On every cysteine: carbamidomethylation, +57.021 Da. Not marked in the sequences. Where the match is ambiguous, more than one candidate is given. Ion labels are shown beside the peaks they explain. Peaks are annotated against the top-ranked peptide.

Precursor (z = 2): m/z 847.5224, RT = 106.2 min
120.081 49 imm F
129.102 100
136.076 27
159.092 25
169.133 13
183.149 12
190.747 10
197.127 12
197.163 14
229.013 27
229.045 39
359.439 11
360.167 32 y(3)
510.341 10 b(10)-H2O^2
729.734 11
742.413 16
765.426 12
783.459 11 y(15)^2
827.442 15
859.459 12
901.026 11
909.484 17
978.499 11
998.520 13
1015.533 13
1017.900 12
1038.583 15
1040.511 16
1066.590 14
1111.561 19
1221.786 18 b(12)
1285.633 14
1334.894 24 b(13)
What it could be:
  KLLGNVLVTVLAIHFG [weak, 60%]
  something else [weak, 40%]

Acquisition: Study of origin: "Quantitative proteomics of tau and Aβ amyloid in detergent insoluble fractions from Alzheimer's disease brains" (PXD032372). Organism(s): Homo sapiens. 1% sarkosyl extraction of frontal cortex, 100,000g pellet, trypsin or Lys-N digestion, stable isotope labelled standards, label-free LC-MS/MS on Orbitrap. Sample details: material: frontal cortex; clinical group: Alzheimer's disease. Protease for the digest: Lys-N. Mass spectrometer Orbitrap Eclipse, fragmentation HCD.